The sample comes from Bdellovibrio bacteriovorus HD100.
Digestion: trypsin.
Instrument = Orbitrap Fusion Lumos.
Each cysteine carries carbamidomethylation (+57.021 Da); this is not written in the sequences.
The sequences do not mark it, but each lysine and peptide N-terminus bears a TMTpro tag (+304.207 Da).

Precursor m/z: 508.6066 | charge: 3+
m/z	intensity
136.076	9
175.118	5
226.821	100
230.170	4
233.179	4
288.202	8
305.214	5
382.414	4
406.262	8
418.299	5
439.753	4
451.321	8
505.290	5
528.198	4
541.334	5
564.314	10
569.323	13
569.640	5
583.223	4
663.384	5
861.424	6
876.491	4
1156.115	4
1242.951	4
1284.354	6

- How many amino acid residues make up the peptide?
  The peptide has 9 residues.

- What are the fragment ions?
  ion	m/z
y(1) +R	175.12
y(2) +I	288.20
y(4) +FE	564.31
y(5) +V	663.38
b(1) +T	406.26
b(2) +Y	569.32
b(4) +YE	861.42
a(2)	541.33
imm(Y)	136.08
intact tag	305.21

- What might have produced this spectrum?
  {"TYYEVFEIR": 0.99}

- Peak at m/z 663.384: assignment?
  m/z 663.384 corresponds to y(5), i.e. the last 5 residues (VFEIR), charge 1+.

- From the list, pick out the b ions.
  b1, b2 and b4.